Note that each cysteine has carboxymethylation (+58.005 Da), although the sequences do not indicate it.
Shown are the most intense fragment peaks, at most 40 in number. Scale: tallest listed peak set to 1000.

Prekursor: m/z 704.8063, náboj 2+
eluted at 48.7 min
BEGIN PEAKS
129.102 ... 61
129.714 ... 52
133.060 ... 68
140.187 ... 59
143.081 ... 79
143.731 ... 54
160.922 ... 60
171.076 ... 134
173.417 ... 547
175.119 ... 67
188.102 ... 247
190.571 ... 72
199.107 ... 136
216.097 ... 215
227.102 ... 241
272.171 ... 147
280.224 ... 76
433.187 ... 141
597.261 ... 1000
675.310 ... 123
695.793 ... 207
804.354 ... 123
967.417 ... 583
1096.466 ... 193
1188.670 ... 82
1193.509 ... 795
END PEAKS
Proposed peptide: NTPEYEELCPR (prob. 0.99)
Calculated monoisotopic mass: 1407.5976 Da
Intensity explained: 76%
Source protein: Fibrillin-1 (FBN1, P35555)
Protein positions: 1000-1010
Precursor neutral mass: 1407.598 Da
Peak labels: y1 = 175.119 | a2 = 188.102 | internal TP = 199.107 | b2 = 216.097 | internal PE = 227.102 | y2 = 272.171 | y3 = 433.187 | y9(2+) = 597.261 | y5 = 675.310 | prec-H2O(2+) = 695.793 | y6 = 804.354 | y7 = 967.417 | y8 = 1096.466 | y9 = 1193.509

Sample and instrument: Organism: Homo sapiens. Recorded for this sample: strain: adipose-derived mesenchymal stromal cells; material: conditioned medium; treatment: none (resting); extract: proteins retained on 3 kDa filter. Digestion protease: trypsin. What were the spectra measured on? Orbitrap Fusion.